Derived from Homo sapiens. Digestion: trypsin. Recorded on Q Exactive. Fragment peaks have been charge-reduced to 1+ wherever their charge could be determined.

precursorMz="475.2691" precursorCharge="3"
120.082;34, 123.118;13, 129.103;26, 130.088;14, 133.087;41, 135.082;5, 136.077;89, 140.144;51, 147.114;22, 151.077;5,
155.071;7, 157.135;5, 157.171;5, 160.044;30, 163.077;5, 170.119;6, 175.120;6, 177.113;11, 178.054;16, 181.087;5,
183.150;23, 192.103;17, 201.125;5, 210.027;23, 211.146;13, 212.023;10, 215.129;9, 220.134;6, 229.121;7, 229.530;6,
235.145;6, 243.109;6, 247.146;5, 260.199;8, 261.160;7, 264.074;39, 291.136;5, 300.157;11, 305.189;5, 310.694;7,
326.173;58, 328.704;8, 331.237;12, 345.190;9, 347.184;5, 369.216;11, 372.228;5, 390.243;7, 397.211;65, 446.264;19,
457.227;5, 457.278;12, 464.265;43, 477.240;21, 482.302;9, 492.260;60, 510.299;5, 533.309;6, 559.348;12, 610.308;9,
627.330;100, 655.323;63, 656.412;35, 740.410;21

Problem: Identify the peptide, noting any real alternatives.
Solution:
1. RTSFYLPLDAIK, probability 99%

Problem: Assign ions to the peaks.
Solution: 120.082 [Imm-F], 129.103 [y1-H2O], 130.088 [y1-NH3], 136.077 [Imm-Y], 147.114 [y1], 260.199 [y2], 300.157 [LDA internal], 326.173 [PLD internal], 328.704 [y6^2], 331.237 [y3], 345.190 [b3], 397.211 [PLDA internal], 446.264 [y4], 464.265 [a4], 492.260 [b4], 510.299 [PLDAI internal], 559.348 [y5], 627.330 [a5], 655.323 [b5]

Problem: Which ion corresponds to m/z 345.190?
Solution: The peak at m/z 345.190 is b3: the first 3 residues (RTS), charge 1+.

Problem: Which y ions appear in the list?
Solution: y1, y2, y3, y4, y5 and y6.